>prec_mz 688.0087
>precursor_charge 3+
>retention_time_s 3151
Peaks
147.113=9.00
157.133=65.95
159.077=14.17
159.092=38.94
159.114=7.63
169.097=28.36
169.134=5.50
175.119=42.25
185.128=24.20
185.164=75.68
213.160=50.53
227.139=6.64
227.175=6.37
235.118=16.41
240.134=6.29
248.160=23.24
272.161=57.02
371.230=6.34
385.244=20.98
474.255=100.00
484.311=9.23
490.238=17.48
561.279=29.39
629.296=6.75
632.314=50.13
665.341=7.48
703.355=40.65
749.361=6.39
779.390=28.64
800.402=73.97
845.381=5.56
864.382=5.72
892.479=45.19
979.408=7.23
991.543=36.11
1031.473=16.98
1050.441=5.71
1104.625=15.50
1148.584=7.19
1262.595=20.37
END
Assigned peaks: y1 +R = 175.119, y3 +WE = 490.238, y4 +A = 561.279, y5 +A = 632.314, y6 +A = 703.355, y7 +P = 800.402, b2 +LV = 213.160, b13 = 1262.595, a2 = 185.164, int. AP = 169.097, int. PH = 235.118, int. PAA = 240.134, imm. W = 159.092
Peptide call: LVAPHTVGADADDPAAAWER (90%)
Molecular formula: C90H136N26O30
Calculated mass: 2060.9916 Da
Share of listed intensity explained: 47%
Cleavages seen: 7 of 19
Neutral mass: 2061.004 Da
Order taken from the database: L1-V2, A3-D13, W18-E19
Likely also present: SAILVINSGSSSLK [z=2] - y1 = 147.113, b2 = 159.077, b3 = 272.161, b4 = 385.244, b5 = 484.311, y7 = 665.341, y8 = 779.390, y10 = 991.543, y11 = 1104.625

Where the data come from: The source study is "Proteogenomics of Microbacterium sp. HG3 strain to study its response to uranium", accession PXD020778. Organism(s): Microbacterium sp. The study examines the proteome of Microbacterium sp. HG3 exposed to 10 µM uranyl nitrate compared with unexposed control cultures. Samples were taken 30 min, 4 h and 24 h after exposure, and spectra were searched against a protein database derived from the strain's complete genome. Recorded for this sample: strain: HG3. Enzyme: trypsin. Spectra were acquired on Q Exactive HF.